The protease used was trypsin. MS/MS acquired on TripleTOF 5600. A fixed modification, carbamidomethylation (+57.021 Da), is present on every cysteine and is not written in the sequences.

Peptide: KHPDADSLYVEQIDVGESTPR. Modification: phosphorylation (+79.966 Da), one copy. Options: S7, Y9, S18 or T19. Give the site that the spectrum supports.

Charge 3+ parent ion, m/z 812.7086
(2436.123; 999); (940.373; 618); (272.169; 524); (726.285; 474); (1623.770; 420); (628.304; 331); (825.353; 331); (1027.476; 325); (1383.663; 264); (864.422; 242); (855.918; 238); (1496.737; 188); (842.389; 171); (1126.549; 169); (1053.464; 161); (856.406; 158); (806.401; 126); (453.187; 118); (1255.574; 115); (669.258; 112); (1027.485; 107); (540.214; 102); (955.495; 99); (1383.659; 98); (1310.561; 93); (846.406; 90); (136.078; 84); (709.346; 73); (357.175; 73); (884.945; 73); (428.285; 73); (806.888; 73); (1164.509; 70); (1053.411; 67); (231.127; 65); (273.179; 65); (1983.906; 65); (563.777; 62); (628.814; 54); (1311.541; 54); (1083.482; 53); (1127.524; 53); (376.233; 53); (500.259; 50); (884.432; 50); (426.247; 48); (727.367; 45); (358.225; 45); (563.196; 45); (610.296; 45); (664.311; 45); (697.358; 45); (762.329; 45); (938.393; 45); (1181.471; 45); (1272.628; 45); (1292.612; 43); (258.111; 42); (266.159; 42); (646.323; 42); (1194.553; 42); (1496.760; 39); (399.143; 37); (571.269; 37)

The modified site is T19, giving KHPDADSLYVEQIDVGEST(ph)PR. Placement on T19 fits y3 at 453.187 and b18 at 1983.906; placement on S18 does not. Take y6 at 726.285, y7 at 825.353 and y8 at 940.373: this evidence fits T19 and not Y9. The observation of y6 at 726.285, y7 at 825.353 and y8 at 940.373 is consistent with T19 and inconsistent with S7.

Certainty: very likely, 95%
Peak labels:
* 272.169 = y2
* 453.187 = y3
* 540.214 = y4
* 669.258 = y5
* 726.285 = y6
* 825.353 = y7
* 940.373 = y8
* 1053.464 = y9
* 1310.561 = y11
* 266.159 = b2
* 664.311 = b6
* 864.422 = b8
* 1027.485 = b9
* 1126.549 = b10
* 563.777 = b10^2
* 1255.574 = b11
* 628.304 = b11^2
* 1383.659 = b12
* 1496.737 = b13
* 806.401 = b14^2
* 855.918 = b15^2
* 884.432 = b16^2
* 1983.906 = b18
* 727.367 = y7-98
* 842.389 = y8-98
* 955.495 = y9-98
* 1164.509 = y10-17
* 846.406 = b8-18
* 357.175 = internal VEQ
* 136.078 = Y immonium